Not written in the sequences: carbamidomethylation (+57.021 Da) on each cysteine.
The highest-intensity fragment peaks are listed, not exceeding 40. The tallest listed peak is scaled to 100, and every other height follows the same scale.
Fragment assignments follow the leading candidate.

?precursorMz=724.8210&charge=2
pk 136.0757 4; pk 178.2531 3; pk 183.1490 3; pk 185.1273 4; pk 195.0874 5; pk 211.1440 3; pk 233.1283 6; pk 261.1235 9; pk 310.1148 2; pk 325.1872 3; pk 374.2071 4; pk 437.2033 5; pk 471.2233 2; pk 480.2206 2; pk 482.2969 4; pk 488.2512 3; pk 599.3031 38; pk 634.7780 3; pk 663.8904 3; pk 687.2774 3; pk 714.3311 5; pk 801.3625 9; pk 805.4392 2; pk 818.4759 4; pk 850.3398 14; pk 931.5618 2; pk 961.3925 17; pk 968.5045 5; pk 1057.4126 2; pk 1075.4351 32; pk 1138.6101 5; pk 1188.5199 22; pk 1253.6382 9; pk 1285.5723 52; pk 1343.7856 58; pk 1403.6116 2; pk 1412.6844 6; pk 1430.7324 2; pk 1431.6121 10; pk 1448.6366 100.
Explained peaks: 185.13 [y1]; 599.30 [y5]; 714.33 [y6]; 801.36 [y7]; 961.39 [y8]; 1075.44 [y9]; 1188.52 [y10]; 1285.57 [y11]; 261.12 [b2]; 374.21 [b3]; 488.25 [b4]; 850.34 [b7]; 634.78 [y11-NH3++]; 471.22 [b4-NH3]; 233.13 [a2]; 1448.64 [parent]; 183.15 [int PL-CO]; 211.14 [int PL]; 325.19 [int PLN]; 687.28 [int PLNCSD]; 136.08 [immonium Y]
What it could be:
  YPLNCSDPTSER(+10) (prob. 99%)
Monoisotopic mass: 1447.6277 Da; Share of listed intensity explained: 72%; Source protein: Tyrosine-protein phosphatase non-receptor type 6 (PTPN6, P29350); Measured neutral mass: 1447.627 Da; Order taken from the database: P8-E11

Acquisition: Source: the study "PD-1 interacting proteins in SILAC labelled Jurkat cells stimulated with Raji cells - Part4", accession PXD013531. Sample origin: Homo sapiens. The sample: strain: Jurkat T cells with heavy-labelled Raji B cells; material: PD-1-OST affinity-purified complexes from cell lysate; extract: Strep-Tactin affinity purification. Enzyme used for proteolysis: trypsin. What were the spectra measured on? Orbitrap Fusion Lumos. Fragment m/z values are singly charged equivalents where a charge could be assigned, and as recorded otherwise.